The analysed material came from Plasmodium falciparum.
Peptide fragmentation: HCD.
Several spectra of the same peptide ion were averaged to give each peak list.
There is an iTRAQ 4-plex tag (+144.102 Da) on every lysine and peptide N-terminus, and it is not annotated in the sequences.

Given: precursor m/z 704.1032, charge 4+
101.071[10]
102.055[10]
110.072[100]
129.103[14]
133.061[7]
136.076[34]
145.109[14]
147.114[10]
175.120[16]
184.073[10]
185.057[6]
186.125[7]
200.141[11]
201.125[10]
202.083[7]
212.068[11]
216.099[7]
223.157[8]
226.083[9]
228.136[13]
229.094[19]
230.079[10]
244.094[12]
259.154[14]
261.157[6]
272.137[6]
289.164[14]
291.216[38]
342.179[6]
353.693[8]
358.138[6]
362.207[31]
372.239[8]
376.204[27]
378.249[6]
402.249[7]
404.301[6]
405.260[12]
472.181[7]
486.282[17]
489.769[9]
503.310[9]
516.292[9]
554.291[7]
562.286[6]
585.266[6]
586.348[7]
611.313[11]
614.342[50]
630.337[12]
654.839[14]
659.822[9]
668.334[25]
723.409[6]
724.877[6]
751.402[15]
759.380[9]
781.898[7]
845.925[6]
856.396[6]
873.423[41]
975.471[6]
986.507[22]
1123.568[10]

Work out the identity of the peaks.
y1+ at 175.12, y2+ at 289.16, y3+ at 402.25, y4+ at 516.29, y5+ at 630.34, y6+ at 759.38, y7+ at 873.42, y8+ at 986.51, y9+ at 1123.57, y9++ at 562.29, y16++ at 975.47, b1+ at 259.15, b2+ at 372.24, b3+ at 486.28, b4+ at 614.34, b5+ at 751.40, b5++ at 376.20, b7++ at 489.77, b8++ at 554.29, b9++ at 611.31, b10++ at 668.33, b11++ at 724.88, b12++ at 781.90, b13++ at 845.93, y2-NH3+ at 272.14, y7-NH3+ at 856.40, b10-NH3++ at 659.82, a4+ at 586.35, a5+ at 723.41, int IN-CO at 200.14, int NE-CO at 216.10, int NE-H2O at 226.08, int IN at 228.14, int NN at 229.09, int NE at 244.09, int NNI at 342.18, int NEN at 358.14, int NENN at 472.18, imm Q at 101.07, imm E at 102.06, imm H at 110.07, intact tag at 145.11

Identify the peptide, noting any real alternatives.
NINQHINENNINQHINENNINR (confidence 99%)

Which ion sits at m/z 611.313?
Peak at m/z 611.313, assigned b9++: the first 9 residues (NINQHINEN), charge 2+.

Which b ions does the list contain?
b1, b2, b3, b4, b5, b7, b8, b9, b10, b11, b12 and b13.

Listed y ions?
y1, y2, y3, y4, y5, y6, y7, y8, y9 and y16.